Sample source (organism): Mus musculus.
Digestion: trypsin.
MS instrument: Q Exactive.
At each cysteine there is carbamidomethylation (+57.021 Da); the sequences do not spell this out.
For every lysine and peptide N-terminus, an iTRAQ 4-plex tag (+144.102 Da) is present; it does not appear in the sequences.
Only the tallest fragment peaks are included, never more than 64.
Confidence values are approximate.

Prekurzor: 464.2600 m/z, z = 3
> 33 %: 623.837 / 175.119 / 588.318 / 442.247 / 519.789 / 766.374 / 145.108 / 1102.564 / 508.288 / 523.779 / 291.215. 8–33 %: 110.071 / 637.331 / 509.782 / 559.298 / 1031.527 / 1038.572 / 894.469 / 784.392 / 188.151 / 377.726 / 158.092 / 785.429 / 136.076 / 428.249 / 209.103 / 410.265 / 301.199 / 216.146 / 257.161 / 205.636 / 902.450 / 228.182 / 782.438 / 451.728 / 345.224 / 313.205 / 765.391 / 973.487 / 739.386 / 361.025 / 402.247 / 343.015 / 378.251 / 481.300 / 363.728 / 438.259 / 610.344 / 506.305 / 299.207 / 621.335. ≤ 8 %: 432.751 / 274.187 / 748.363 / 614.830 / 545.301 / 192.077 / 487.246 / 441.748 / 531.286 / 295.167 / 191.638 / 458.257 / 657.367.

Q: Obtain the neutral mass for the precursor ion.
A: Result 1389.758 Da; calc: (m/z − 1.00728) × 3.

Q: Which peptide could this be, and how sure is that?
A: {"AHKEEYAVR": 0.99}

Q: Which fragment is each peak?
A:
immonium H	110.071
immonium Y	136.076
intact tag	145.108
y1-17	158.092
y1	175.119
a1	188.151
b1	216.146
y2-17	257.161
y2	274.187
b3^2+	313.205
y3	345.224
b4^2+	377.726
int KE	402.247
int HK	410.265
b5^2+	442.247
parent-18^3+	458.257
y4	508.288
y7^2+	519.789
b6^2+	523.779
int KEE	531.286
b7^2+	559.298
y8^2+	588.318
y5	637.331
y6-18	748.363
y6	766.374
y7	1038.572